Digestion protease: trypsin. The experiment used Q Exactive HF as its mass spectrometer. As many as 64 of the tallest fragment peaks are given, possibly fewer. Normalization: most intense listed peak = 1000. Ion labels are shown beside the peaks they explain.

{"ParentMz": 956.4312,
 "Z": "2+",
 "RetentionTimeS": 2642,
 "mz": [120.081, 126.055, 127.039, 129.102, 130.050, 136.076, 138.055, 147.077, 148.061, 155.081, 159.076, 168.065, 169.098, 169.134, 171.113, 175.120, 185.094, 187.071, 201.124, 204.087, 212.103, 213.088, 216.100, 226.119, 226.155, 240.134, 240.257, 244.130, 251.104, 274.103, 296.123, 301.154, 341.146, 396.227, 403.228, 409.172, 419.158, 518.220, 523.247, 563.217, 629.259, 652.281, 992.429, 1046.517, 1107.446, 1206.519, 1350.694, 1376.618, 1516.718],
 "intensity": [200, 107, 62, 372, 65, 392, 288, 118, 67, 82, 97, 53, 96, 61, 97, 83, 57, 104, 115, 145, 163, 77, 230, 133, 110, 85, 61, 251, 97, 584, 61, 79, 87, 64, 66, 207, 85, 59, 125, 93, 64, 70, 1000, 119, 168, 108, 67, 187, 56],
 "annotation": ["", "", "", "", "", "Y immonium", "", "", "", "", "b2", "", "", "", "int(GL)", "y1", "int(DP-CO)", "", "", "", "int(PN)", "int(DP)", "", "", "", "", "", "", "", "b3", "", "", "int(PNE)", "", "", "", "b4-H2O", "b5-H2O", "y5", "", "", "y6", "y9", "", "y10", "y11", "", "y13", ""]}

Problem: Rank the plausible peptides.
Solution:
#1 TGDYVGLVDPNEESSSSR | 0.99

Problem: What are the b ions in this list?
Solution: b2 and b3.

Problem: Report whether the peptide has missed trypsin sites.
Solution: No site was missed.